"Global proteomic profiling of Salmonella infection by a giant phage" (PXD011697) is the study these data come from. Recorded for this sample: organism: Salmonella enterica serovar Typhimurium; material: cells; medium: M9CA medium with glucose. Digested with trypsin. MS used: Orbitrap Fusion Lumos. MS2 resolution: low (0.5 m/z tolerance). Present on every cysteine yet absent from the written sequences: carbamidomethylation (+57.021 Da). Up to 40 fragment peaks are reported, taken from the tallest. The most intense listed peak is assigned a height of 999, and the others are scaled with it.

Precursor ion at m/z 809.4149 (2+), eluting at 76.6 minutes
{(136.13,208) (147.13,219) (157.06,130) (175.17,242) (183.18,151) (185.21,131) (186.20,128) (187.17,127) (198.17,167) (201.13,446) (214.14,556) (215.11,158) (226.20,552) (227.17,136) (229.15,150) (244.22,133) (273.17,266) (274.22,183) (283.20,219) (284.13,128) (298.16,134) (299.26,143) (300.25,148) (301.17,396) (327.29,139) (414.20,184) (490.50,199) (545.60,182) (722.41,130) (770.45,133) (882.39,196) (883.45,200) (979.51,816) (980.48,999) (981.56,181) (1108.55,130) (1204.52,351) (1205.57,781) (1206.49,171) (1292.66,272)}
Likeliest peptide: GGVISPQPAFMQMVR
Estimated confidence: 0.99
Modified residues: none | Share of listed intensity explained: 30% | Bonds covered: 7 of 14 | Neutral mass: 1616.815 Da
Ions assigned: {"157.06": "y1-H2O", "175.17": "y1", "214.14": "b3", "274.22": "y2", "299.26": "a4", "327.29": "b4", "414.20": "b5", "490.50": "y8^2+", "882.39": "y7", "979.51": "y8", "1204.52": "y10"}